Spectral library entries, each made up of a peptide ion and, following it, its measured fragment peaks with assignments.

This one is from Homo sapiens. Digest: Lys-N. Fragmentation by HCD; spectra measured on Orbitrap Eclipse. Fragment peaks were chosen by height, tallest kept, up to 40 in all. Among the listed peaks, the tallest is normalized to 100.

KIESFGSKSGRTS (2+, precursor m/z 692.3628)
125.166 ... 12
129.102 ... 70
189.654 ... 12
213.122 ... 12
229.019 ... 26
229.044 ... 13
243.132 ... 11
244.008 ... 11
255.215 ... 12
353.219 ... 14 b3-H2O
507.256 ... 28 y5
571.781 ... 43 y11++
628.319 ... 37 y12++
664.316 ... 14
683.359 ... 37 prec-H2O++
683.854 ... 40 prec-NH3++
779.401 ... 64 y8
845.724 ... 13
926.473 ... 39 y9
1013.504 ... 60 y10
1142.544 ... 100 y11
1143.562 ... 33
1255.641 ... 30 y12
Chance of being right: 99%

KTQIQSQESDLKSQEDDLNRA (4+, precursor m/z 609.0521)
129.102 ... 100
212.138 ... 9 b2-H2O
216.098 ... 13 int QS
229.021 ... 24
230.113 ... 13 int TQ
300.177 ... 9 b5++
334.688 ... 10 b6-H2O++
343.199 ... 14 int TQI
358.207 ... 14 b3
360.200 ... 17 y3
443.294 ... 12 a4
471.292 ... 32 b4
473.277 ... 21 y4
488.318 ... 17
523.748 ... 11
544.801 ... 11
582.324 ... 14 b5-NH3
588.293 ... 41 y10++
588.786 ... 13
599.347 ... 21 b5
600.329 ... 16
603.948 ... 15
644.825 ... 22 y11++
686.375 ... 13 b6
702.344 ... 24 y12++
703.331 ... 34 y6
745.856 ... 36 y13++
746.873 ... 9
769.864 ... 16
801.373 ... 20 y14-H2O++
810.377 ... 33 y14++
832.380 ... 14 y7
849.873 ... 48
865.896 ... 17 y15-NH3++
891.418 ... 9
917.930 ... 12 y16++
960.441 ... 17 y8
1029.447 ... 11 y9-H2O
1047.469 ... 79 y9
1175.572 ... 15 y10
Chance of being right: 99%

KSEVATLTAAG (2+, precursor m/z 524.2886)
120.081 ... 5
129.102 ... 51
143.081 ... 24 int AA
145.097 ... 7 int AT-CO
147.076 ... 70 y2
173.092 ... 13 int AT
197.127 ... 12
218.113 ... 10 y3
229.021 ... 6
268.166 ... 5
298.176 ... 15
308.669 ... 5 b6++
356.206 ... 7 b7-H2O++
365.211 ... 5 b7++
369.214 ... 5
392.731 ... 10
397.725 ... 10
398.220 ... 6
406.728 ... 93 b8-H2O++
415.733 ... 15 b8++
428.251 ... 10
442.245 ... 14 b9-H2O++
444.245 ... 16 b4
489.300 ... 6
515.280 ... 27 b5
598.316 ... 24 b6-H2O
616.329 ... 63 b6
701.415 ... 5 a7
711.398 ... 12 b7-H2O
729.413 ... 39 b7
786.436 ... 7
794.437 ... 9
800.448 ... 5
802.447 ... 5
812.450 ... 100 b8-H2O
830.459 ... 43 b8
865.482 ... 5
873.496 ... 8
883.484 ... 32 b9-H2O
901.499 ... 49 b9
Chance of being right: 99%